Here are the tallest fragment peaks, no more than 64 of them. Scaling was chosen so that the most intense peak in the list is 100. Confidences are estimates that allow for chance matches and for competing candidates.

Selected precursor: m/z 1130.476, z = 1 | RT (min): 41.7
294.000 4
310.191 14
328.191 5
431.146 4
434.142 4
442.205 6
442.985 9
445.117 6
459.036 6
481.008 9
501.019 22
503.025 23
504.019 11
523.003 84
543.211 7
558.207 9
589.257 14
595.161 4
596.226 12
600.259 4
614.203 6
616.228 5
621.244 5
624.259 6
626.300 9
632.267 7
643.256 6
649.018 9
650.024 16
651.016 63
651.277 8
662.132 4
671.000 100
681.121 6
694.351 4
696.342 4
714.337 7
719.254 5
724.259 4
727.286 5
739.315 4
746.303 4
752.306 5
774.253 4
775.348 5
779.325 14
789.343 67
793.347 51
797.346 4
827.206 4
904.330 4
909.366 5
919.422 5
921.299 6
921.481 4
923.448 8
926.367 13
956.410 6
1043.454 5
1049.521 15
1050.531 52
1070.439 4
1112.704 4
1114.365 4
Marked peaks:
793.35,y6
956.41,y7 +Y
1043.45,y8 +S
797.35,b7
926.37,b8 +E
775.35,y6-H2O
632.27,b6-H2O
779.33,b7-H2O
909.37,b8-NH3
Top hit: SSYPNTFEW
ID confidence: 90%
Modifications: none
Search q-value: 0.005
Protein: Mitotic checkpoint serine/threonine-protein kinase BUB1 (BUB1, O43683)
Position in protein: 759-767
Neutral mass: 1129.469 Da
Order taken from the database: P4-F7

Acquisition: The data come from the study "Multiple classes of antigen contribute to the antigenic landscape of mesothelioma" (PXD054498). The sample is from Homo sapiens. Recorded for this sample: material: pleural effusion cells; clinical group: epithelioid malignant pleural mesothelioma; extract: HLA class I peptides (W6/32 immunoprecipitation). No protease step here; the peptides were measured undigested. Instrument for these spectra: Bruker Daltonics timsTOF series.